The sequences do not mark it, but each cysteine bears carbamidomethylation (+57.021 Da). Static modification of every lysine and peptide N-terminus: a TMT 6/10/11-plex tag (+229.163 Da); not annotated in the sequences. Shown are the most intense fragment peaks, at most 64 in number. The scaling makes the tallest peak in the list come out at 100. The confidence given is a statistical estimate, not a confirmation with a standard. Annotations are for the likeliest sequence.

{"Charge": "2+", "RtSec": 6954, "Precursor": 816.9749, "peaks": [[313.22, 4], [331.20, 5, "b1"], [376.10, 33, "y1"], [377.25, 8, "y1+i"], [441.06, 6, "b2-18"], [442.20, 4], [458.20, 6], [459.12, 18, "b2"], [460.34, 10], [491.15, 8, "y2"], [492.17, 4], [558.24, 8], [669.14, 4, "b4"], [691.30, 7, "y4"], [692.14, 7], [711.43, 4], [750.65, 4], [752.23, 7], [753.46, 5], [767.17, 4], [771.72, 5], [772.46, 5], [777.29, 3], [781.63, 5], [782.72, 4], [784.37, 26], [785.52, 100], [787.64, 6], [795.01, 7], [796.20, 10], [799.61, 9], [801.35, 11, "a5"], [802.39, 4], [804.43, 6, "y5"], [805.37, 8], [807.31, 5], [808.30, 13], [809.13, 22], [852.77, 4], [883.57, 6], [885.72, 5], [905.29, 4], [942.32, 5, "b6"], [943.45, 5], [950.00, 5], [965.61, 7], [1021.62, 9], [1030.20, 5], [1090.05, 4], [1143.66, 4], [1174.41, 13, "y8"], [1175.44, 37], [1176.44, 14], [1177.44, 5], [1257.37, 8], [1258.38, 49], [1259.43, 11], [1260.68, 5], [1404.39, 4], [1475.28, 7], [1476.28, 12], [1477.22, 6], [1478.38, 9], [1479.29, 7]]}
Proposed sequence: TQPICLSLDK
Reliability: 0.99
Theoretical neutral mass: 1631.9322 Da
Intensity explained: 19%
Measured neutral mass: 1631.935 Da
Residues the ladder does not order: P3-I4, S7-L8

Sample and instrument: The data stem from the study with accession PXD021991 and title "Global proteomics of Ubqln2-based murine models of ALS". The study covers Homo sapiens and Mus musculus. Sample conditions: material: hippocampus; tmt channels: Ubqln2 knockout and wild type littermates mixed; method: TMT10-plex SPS-MS3, Orbitrap Fusion; fraction: 12. The peptides come from proteins digested with trypsin. Fragmentation was carried out by CID. Fragment m/z values are accurate only to about 0.5.